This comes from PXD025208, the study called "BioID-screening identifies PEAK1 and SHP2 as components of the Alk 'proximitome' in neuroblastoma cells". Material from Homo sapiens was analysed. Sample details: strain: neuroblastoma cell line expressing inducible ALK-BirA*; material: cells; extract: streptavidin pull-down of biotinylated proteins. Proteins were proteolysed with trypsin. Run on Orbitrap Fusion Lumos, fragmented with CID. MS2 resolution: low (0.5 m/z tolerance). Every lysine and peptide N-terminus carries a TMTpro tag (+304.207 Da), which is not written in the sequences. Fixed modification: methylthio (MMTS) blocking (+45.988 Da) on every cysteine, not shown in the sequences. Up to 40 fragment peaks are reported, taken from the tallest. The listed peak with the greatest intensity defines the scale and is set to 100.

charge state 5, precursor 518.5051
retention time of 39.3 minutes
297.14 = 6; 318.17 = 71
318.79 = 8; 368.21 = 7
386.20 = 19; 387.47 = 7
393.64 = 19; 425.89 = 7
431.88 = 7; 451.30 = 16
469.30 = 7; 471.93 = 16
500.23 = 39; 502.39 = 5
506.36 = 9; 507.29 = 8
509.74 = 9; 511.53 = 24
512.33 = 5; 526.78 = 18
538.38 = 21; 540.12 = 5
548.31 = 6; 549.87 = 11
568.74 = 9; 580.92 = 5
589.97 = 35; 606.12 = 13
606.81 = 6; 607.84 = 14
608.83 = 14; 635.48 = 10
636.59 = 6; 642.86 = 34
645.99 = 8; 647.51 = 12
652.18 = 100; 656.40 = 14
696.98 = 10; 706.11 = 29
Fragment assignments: 451.30 is y1 +K | 538.38 is y2 +S | 635.48 is y3 +P | 318.17 is y3 2+ | 471.93 is y6 2+ +GIH | 589.97 is y8 2+ +HV | 469.30 is b3 2+ +EKA | 526.78 is b4 2+ +N[Deamidated] | 606.12 is b6 2+ +GT | 656.40 is b7 2+ +T | 706.11 is b8 2+ +V | 652.18 is b13 3+ | 580.92 is y8-H2O 2+ | 696.98 is b8-H2O 2+
Likeliest peptide: EKAN[Deamidated]GTTVHVGIHPSK, strong, 95%
Calculated mass: 2587.4904 Da
Precursor error: -0.5 ppm
Share of listed intensity explained: 55%
Bond coverage: 9 of 15
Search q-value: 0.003
Neutral mass: 2587.489 Da